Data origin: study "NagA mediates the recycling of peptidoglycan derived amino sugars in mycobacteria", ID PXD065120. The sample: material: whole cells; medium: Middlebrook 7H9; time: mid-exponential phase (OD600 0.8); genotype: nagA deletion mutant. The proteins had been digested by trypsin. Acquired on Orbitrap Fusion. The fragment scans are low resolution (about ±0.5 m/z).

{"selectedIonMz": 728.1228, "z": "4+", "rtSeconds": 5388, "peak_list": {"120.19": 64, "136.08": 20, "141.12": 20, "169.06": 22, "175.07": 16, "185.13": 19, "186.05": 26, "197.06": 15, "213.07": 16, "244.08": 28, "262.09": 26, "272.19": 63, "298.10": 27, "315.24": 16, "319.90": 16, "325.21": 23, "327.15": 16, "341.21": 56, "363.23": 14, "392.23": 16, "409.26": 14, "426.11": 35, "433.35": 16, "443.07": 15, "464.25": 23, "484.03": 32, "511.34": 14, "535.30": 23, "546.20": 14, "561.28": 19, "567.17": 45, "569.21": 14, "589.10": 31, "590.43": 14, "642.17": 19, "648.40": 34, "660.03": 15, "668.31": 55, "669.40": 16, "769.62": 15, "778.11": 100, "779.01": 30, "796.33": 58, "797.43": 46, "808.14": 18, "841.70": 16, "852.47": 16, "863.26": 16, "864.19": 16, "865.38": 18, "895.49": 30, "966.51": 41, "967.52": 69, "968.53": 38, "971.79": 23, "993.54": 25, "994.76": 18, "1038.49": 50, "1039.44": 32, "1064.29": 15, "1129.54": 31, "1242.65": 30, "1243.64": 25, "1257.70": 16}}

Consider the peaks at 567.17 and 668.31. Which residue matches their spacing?
They sit 101.14 apart, and that matches threonine (T) (residue mass 101.05).

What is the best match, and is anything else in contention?
NVLHALGFDAFGLPAEQYAVQTGTHPR - 0.99

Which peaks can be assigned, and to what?
175.07 (y1); 272.19 (y2); 409.26 (y3); 567.17 (y5); 668.31 (y6); 796.33 (y7); 895.49 (y8); 966.51 (y9); 1129.54 (y10); 1257.70 (y11); 778.11 (y14²⁺); 863.26 (y16²⁺); 327.15 (b3); 464.25 (b4); 535.30 (b5); 648.40 (b6); 852.47 (b8); 967.52 (b9); 1038.49 (b10); 1242.65 (b12); 392.23 (y3-NH3); 197.06 (b2-NH3); 186.05 (a2); 484.03 (y9²⁺ or b9²⁺); 120.19 (immonium F); 136.08 (immonium Y); 669.40 (y6 13C); 968.53 (b9 13C); 1039.44 (b10 13C); 1243.64 (b12 13C)